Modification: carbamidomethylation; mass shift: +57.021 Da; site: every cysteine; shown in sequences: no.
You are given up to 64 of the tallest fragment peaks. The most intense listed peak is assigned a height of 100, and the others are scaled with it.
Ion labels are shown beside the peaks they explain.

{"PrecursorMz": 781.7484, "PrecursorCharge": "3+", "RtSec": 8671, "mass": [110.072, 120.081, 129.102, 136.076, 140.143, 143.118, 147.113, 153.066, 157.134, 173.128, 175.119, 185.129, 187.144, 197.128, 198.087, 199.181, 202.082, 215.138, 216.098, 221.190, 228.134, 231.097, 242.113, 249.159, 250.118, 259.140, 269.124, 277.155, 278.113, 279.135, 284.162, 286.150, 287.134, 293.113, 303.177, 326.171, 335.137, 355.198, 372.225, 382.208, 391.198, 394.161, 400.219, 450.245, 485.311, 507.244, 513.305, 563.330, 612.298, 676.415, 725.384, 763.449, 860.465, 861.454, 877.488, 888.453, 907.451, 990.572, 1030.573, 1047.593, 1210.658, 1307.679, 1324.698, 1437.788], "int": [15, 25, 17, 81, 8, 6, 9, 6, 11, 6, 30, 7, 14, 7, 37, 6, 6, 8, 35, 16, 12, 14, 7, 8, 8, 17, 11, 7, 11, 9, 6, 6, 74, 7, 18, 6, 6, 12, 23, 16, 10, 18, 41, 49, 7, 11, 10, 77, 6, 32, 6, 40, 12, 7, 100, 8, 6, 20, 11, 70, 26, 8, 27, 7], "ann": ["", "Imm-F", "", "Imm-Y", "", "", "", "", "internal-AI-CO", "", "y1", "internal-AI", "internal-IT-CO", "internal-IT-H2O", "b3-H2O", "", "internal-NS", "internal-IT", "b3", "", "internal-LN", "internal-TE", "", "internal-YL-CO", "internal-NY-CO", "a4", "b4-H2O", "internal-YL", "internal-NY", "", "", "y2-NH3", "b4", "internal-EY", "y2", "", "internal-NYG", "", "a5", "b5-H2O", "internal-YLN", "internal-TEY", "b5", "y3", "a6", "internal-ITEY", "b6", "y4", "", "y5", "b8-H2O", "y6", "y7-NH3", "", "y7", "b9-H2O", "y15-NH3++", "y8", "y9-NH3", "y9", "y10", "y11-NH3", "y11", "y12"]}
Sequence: GSAAIITEYLNYGINSILFQR
Reliability: high, 99%
Elemental formula: C107H167N27O32
Calculated mass: 2342.2270 Da
Intensity explained: 88%
Backbone bonds with an ion: 16 of 20
From protein: Mitotic spindle assembly checkpoint protein MAD2A (AaeL_AAEL008316, A0A1S4FJ88)
Location: 13-33
Measured neutral mass: 2342.223 Da
Stretches of unproven order: G1-A3, T7-Y9

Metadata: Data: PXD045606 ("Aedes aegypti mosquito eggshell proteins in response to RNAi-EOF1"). This one is from Aedes aegypti aegypti. Experimental condition: material: eggshell from mature ovarian follicles; extract: 6 M guanidine hydrochloride extraction, gel band; time: 4 days after blood meal. The proteins had been digested by trypsin. Acquisition was done on Q Exactive Plus.